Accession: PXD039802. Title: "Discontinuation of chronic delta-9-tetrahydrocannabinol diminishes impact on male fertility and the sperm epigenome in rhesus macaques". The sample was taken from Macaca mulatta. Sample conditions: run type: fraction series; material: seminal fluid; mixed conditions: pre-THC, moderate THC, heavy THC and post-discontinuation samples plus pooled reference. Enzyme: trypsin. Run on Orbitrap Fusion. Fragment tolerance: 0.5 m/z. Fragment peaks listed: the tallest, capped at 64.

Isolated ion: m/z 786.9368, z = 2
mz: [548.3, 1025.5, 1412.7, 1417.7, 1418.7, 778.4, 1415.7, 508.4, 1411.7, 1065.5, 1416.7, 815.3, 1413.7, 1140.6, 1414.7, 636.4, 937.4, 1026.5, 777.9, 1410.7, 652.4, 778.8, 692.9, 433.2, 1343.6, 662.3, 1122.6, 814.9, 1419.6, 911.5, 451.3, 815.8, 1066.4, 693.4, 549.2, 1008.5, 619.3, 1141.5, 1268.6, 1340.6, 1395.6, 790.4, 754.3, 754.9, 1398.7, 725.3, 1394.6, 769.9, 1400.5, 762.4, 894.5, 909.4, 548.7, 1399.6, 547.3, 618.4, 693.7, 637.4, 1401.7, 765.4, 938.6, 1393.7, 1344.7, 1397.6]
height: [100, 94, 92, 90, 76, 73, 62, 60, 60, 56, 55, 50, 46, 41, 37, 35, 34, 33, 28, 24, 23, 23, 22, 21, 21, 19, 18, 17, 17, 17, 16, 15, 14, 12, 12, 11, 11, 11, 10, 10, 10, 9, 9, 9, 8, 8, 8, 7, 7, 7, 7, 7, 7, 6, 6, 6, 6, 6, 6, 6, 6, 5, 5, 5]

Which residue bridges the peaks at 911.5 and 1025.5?
Gap 114.0: asparagine (N), residue mass 114.0.

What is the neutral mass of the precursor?
(m/z − 1.00728) × 2 = 1571.859 Da.

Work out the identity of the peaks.
451.3: y1 +K[TMTpro] | 508.4: y2 +G | 636.4: y3 +Q | 911.5: y5 +QF | 1025.5: y6 +N | 1140.6: y7 +D | 433.2: b1 +[TMTpro]-Q | 548.3: b2 +D | 662.3: b3 +N | 790.4: b4 +Q | 937.4: b5 +F | 1065.5: b6 +Q | 1122.6: b7 +G | 618.4: y3-H2O | 619.3: y3-NH3 | 765.4: y4-H2O | 894.5: y5-NH3 | 1008.5: y6-NH3 | 762.4: a4 | 909.4: a5 | 778.4: precursor-H2O^2 | 637.4: y3 iso1 | 938.6: b5 iso1 | 1026.5: y6 iso1 | 1066.4: b6 iso1 | 1141.5: y7 iso1

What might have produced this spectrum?
[TMTpro]-QDNQFQGK[TMTpro] [99%]

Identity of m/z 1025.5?
m/z: 1025.5 | Ion: y6 | Description: the last 6 residues (NQFQGK), charge 1+